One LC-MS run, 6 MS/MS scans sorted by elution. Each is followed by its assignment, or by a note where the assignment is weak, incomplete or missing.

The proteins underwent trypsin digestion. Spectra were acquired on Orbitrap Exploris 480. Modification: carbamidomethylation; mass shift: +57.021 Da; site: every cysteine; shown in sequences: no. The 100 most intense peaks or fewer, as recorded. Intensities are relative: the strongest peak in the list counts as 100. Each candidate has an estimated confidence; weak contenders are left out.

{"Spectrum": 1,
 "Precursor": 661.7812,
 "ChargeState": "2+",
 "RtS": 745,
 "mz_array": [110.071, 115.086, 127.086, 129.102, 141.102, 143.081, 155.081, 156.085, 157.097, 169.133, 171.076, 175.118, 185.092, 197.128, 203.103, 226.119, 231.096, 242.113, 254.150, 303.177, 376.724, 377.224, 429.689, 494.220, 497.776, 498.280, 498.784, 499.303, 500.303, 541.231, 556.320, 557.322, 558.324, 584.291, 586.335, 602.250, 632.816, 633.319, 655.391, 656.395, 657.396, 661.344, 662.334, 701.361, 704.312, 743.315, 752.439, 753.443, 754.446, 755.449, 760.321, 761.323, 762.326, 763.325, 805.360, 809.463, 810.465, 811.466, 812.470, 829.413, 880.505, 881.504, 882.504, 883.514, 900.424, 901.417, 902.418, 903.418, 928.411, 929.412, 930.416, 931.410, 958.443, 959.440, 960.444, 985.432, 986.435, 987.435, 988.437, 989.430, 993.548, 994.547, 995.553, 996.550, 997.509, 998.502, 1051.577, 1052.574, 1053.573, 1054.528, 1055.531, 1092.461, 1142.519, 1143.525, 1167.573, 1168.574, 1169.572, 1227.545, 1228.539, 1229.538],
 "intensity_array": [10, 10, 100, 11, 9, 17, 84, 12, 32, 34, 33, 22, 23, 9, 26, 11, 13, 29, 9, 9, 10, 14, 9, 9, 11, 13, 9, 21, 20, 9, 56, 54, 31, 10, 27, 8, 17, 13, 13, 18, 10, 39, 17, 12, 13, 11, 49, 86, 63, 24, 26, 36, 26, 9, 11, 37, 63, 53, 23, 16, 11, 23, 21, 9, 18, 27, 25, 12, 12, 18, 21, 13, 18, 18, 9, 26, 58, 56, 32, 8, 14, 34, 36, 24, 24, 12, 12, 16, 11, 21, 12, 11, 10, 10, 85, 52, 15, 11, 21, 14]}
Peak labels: y5 (704.312); y6 +T (805.360); y9 +DTA (1092.461); b2 +TE (231.096); y1-H2O (129.102); y7-H2O²⁺ (429.689); y10-H2O²⁺ (602.250); a2 (203.103)
Ranked matches:
1. TEDTATYYCAK (likely)

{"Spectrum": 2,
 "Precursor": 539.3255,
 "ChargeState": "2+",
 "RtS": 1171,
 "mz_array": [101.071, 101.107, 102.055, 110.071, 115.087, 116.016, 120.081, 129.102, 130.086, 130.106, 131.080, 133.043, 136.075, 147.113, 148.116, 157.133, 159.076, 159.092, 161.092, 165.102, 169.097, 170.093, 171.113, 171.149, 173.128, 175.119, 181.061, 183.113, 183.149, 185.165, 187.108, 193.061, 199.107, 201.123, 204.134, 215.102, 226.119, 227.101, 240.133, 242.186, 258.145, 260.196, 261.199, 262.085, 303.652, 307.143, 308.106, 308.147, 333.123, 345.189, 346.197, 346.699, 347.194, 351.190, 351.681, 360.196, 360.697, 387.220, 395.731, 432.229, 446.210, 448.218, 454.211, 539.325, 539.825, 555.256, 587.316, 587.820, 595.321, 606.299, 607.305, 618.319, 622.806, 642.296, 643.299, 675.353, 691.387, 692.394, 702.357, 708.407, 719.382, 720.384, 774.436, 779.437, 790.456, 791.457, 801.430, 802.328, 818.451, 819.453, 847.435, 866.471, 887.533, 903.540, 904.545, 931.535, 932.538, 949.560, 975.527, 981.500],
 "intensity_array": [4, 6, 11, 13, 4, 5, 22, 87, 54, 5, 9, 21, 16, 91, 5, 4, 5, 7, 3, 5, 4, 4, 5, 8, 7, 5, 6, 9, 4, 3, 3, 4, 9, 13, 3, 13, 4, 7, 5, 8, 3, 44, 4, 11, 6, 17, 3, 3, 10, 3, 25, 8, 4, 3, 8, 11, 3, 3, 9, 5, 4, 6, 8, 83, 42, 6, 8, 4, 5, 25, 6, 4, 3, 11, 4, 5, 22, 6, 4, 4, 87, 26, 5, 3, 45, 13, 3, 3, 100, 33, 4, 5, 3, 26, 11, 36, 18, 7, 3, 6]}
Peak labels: y1 +K (147.113); y2 +L (260.196); b3 +TSR (345.189); b5 +FN (606.299); b5²⁺ (303.652); b6 +L (719.382); b6²⁺ (360.196); b7 +V (818.451); b8 +L (931.535); y1-H2O (129.102); y1-NH3 (130.086); y2-H2O (242.186); b6-NH3 (702.357); b6-H2O²⁺ (351.190); b6-NH3²⁺ (351.681); b7-NH3 (801.430); a2 (161.092); a6 (691.387); a7 (790.456); a8 (903.540); precursor²⁺ (539.325); imm(K) (101.107); imm(F) (120.081); y1-H2O M+1 (130.106); y1 M+1 (148.116); y2 M+1 (261.199); b6²⁺ M+1 (360.697); precursor²⁺ M+1 (539.825); b5 M+1 (607.305); a6 M+1 (692.394); b6 M+1 (720.384); a7 M+1 (791.457); b7 M+1 (819.453); a8 M+1 (904.545); b8 M+1 (932.538)
Ranked matches:
1. TSRFNLVLK (confident)
Modifications: none; Calculated mass: 1076.6342 Da; Precursor error: +2.1 ppm; Backbone bonds with an ion: 5 of 8

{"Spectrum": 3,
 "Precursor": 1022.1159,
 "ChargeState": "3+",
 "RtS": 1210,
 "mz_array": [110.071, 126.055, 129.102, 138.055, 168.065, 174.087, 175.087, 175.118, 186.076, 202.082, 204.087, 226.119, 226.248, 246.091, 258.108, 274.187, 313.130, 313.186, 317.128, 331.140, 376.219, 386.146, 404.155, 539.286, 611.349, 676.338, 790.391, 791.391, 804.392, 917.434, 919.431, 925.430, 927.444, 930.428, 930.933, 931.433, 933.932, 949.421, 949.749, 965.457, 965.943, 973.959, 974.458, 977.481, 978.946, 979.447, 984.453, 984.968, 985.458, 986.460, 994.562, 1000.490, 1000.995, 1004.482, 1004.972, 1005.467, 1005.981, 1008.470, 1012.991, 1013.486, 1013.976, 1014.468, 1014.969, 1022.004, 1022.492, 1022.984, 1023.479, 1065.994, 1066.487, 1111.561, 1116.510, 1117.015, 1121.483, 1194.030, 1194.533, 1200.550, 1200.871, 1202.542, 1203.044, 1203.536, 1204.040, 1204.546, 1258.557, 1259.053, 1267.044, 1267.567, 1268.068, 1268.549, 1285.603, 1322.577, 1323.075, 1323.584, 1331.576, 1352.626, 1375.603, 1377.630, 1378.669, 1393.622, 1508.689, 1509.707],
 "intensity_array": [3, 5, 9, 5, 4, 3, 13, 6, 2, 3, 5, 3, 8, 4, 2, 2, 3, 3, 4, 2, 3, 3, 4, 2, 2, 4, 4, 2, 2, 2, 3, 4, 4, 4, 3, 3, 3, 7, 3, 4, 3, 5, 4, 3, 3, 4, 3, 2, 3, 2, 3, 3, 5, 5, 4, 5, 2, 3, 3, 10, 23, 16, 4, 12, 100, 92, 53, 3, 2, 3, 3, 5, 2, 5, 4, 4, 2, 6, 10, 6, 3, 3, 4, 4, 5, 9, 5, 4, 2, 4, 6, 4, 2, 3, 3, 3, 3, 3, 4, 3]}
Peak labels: y3 +TQK (376.219); y4 +Y (539.286); y5 +H (676.338); y6 +N (790.391); y7 +H (927.444); y9 +AL (1111.561); y12 +MHE (1508.689); y13²⁺ +V (804.392); y15²⁺ +CV (933.932); y16²⁺ +T (984.453); y17²⁺ +Y (1065.994); y18²⁺ +T (1116.510); y20²⁺ +GD (1202.542); y21²⁺ +E (1267.044); b2 +NS (202.082); b3 +W(ox) (404.155); y1-H2O (129.102); y15-NH3²⁺ (925.430); y20-NH3²⁺ (1194.030); y21-NH3²⁺ (1258.557); y22-NH3²⁺ (1322.577); b3-H2O (386.146); a2 (174.087); imm(H) (110.071); y6 M+1 (791.391); y17²⁺ M+1 (1066.487); y18²⁺ M+1 (1117.015); y20-NH3²⁺ M+1 (1194.533); y20²⁺ M+1 (1203.044); y20²⁺ M+2 (1203.536); y20²⁺ M+3 (1204.040); y21-NH3²⁺ M+1 (1259.053); y22-NH3²⁺ M+1 (1323.075); y22-NH3²⁺ M+2 (1323.584)
Ranked matches:
1. NSW(ox)QEGDTYTCVVMHEALHNHYTQK (probable)
Modifications: oxidation on W3; Calculated mass: 3063.3240 Da; Precursor error: +0.6 ppm; Backbone bonds with an ion: 16 of 24

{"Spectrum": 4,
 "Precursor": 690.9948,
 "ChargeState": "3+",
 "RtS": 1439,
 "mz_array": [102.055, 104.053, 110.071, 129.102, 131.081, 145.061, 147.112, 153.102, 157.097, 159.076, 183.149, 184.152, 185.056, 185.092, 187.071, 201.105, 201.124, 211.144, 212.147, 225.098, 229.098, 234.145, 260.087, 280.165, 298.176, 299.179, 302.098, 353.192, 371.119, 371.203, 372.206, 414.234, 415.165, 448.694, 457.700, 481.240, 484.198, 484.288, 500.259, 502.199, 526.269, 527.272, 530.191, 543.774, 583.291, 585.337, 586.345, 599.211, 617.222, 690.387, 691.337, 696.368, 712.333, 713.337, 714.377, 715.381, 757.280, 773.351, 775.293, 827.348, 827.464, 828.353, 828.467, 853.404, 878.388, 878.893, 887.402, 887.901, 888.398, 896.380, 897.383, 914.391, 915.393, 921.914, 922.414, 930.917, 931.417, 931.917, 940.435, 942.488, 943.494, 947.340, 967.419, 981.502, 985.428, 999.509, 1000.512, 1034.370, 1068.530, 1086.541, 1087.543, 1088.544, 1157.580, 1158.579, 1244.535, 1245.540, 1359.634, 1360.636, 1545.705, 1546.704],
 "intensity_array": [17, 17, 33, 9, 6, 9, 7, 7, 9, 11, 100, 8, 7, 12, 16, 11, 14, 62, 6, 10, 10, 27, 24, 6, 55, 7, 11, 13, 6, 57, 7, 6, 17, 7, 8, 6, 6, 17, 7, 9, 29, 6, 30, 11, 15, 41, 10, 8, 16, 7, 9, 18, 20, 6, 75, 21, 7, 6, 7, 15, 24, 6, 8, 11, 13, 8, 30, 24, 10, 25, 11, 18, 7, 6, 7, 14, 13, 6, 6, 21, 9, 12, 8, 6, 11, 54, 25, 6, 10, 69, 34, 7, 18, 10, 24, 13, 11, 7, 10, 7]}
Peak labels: y1 +K (147.112); y2 +S (234.145); y3 +H (371.203); y4 +L (484.288); y5 +T (585.337); y6 +E (714.377); y7 +I (827.464); y7²⁺ (414.234); y8 +D (942.488); y9 +G (999.509); y9²⁺ (500.259); y10 +S (1086.541); y10²⁺ (543.774); y11 +A (1157.580); y13 +DS (1359.634); y15 +GE (1545.705); y15²⁺ (773.351); y17²⁺ +PM (887.402); y18²⁺ +S (930.917); b2 +PL (211.144); b3 +S (298.176); b5 +PM (526.269); b6 +G (583.291); b7 +E (712.333); b9 +DS (914.391); b10 +A (985.428); y1-H2O (129.102); y3-H2O (353.192); y6-H2O (696.368); y9-H2O (981.502); y10-H2O (1068.530); y17-H2O²⁺ (878.388); y18-H2O²⁺ (921.914); b3-H2O (280.165); b9-H2O (896.380); b10-H2O (967.419); a2 (183.149); int. SA-CO (131.081); int. SG (145.061); int. SP-CO (157.097); int. SA (159.076); int. SP (185.092); int. GE (187.071); int. PM-CO (201.105); int. LS (201.124); int. HS (225.098); int. PM (229.098); int. SGD (260.087); int. GED (302.098); int. PMGE (415.165); int. ETLH (481.240); int. PMGED (530.191); int. PMGEDS (617.222); imm(E) (102.055); imm(M) (104.053); imm(H) (110.071); a2 M+1 (184.152); b2 M+1 (212.147); b3 M+1 (299.179); y3 M+1 (372.206); b5 M+1 (527.272); y5 M+1 (586.345); b7 M+1 (713.337); y6 M+1 (715.381); y7 M+1 (828.467); y17-H2O²⁺ M+1 (878.893); y17²⁺ M+1 (887.901); y17²⁺ M+2 (888.398); b9-H2O M+1 (897.383); b9 M+1 (915.393); y18-H2O²⁺ M+1 (922.414); y18²⁺ M+1 (931.417); y18²⁺ M+2 (931.917); y8 M+1 (943.494); y9 M+1 (1000.512); y10 M+1 (1087.543); y10 M+2 (1088.544); y11 M+1 (1158.579); y13 M+1 (1360.636); y15 M+1 (1546.704)
Ranked matches:
1. PLSPMGEDSASGDIETLHSK (confident)
Modifications: none; Calculated mass: 2069.9575 Da; Precursor error: +2.4 ppm; Backbone bonds with an ion: 16 of 19

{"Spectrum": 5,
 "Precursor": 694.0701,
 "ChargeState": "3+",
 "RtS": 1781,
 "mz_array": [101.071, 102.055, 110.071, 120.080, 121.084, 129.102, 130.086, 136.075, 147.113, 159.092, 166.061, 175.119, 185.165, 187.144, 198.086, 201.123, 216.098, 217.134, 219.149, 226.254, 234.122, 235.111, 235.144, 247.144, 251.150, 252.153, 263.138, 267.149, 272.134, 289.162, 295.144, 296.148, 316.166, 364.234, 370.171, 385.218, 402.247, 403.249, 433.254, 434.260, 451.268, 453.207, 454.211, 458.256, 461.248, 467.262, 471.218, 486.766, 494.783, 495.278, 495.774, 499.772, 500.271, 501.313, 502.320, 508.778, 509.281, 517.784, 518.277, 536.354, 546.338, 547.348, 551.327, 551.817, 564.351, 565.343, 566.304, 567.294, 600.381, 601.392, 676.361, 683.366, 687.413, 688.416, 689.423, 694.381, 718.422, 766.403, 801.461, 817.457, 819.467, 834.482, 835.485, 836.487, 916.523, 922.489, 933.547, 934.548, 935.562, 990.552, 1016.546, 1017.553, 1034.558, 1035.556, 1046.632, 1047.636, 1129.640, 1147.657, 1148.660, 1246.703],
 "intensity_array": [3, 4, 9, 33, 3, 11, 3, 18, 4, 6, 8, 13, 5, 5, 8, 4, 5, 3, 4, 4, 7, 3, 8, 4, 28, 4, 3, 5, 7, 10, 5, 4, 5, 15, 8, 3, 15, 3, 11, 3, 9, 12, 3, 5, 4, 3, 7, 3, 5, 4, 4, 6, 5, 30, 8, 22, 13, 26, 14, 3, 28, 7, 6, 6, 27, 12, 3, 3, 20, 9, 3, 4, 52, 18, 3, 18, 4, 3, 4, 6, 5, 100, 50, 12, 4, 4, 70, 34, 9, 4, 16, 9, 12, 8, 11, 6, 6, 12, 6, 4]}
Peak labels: y1 +R (175.119); y2 +N (289.162); y3 +I (402.247); y4 +V (501.313); y5 +V (600.381); y6 +S (687.413); y7 +F (834.482); y8 +V (933.547); y9 +L (1046.632); b7 (718.422); b8 +T (819.467); b9²⁺ +N (467.262); b10 +T (1034.558); b10²⁺ (517.784); b11 +L (1147.657); b12 +V (1246.703); y2-NH3 (272.134); y3-NH3 (385.218); y7-NH3 (817.457); y8-NH3 (916.523); y10-H2O²⁺ (565.343); b8-H2O (801.461); b9-H2O²⁺ (458.256); b10-H2O (1016.546); b10-H2O²⁺ (508.778); b11-H2O (1129.640); int. TN-H2O (198.086); int. IS (201.123); int. TN (216.098); int. VF-CO (219.149); int. VF (247.144); int. HI (251.150); int. HISI (451.268); imm(H) (110.071); imm(F) (120.080); imm(F) M+1 (121.084); int. HI M+1 (252.153); y3 M+1 (403.249); y4 M+1 (502.320); b10-H2O²⁺ M+1 (509.281); y6 M+1 (688.416); y6 M+2 (689.423); y7 M+1 (835.485); y7 M+2 (836.487); y8 M+1 (934.548); b10-H2O M+1 (1017.553); b10 M+1 (1035.556); y9 M+1 (1047.636); b11 M+1 (1148.660)
Ranked matches:
1. (+26)-AHISILGTNTLVFSVVINR (possible)

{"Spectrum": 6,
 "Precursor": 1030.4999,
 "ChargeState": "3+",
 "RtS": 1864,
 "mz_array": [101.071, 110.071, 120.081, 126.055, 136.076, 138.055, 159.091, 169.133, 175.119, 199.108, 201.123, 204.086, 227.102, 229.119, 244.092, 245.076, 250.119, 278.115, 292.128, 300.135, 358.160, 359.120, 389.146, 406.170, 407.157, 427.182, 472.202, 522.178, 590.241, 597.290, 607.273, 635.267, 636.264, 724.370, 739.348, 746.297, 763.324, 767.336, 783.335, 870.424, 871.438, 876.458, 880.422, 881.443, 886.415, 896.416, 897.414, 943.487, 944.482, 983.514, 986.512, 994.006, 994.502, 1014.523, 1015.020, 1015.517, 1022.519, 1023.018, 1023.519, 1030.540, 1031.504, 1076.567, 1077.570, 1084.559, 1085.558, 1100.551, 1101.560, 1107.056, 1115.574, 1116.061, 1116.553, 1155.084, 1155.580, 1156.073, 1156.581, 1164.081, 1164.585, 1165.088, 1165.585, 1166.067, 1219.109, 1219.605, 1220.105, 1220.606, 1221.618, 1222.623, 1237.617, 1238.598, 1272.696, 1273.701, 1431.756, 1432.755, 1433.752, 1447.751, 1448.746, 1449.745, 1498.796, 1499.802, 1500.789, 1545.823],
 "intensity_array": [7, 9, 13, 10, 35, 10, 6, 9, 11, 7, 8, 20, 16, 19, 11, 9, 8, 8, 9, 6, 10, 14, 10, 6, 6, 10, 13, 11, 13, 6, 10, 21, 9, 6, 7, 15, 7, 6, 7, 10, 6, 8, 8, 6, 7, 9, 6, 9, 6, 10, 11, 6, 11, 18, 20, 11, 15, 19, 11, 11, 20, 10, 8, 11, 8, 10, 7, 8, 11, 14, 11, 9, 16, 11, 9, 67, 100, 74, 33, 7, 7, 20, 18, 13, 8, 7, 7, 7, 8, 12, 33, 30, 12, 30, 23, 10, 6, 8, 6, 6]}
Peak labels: y1 +R (175.119); y6 (870.424); y7 +L (983.514); y8 +T (1084.559); y9 +H(ox) (1237.617); y11 +PL (1447.751); y11²⁺ (724.370); y16²⁺ (994.006); y17²⁺ +G (1022.519); y19²⁺ +PW (1164.081); b2 +LD (229.119); b3 +E (358.160); b4 +N (472.202); b5 +Y (635.267); b6 +Q (763.324); y9-H2O (1219.605); y19-H2O²⁺ (1155.084); y19-NH3²⁺ (1155.580); y20-H2O²⁺ (1219.109); b6-NH3 (746.297); a2 (201.123); a5 (607.273); int. PE-CO (199.108); int. PE (227.102); int. EN (244.092); int. DE (245.076); int. NY-CO (250.119); int. NY (278.115); int. YQ (292.128); int. DEN (359.120); int. ENY-H2O (389.146); int. NYQ (406.170); int. ENY (407.157); int. PEAE (427.182); imm(Q) (101.071); imm(H) (110.071); imm(F) (120.081); imm(Y) (136.076); imm(W) (159.091); y16²⁺ M+1 (994.502); y17²⁺ M+1 (1023.018); y17²⁺ M+2 (1023.519); y8 M+1 (1085.558); y19-NH3²⁺ M+1 (1156.073); y19-NH3²⁺ M+2 (1156.581); y19²⁺ M+1 (1164.585); y19²⁺ M+2 (1165.088); y19²⁺ M+3 (1165.585); y9-H2O M+1 (1220.606); y9-H2O M+2 (1221.618); y9-H2O M+3 (1222.623); y11 M+1 (1448.746); y11 M+2 (1449.745)
Ranked matches:
1. LDENYQPWGPEAELPLH(ox)TLFFNTWR (unlikely)
2. LDENYQPWGPEAELPLHTLFFNTW(ox)R (unlikely)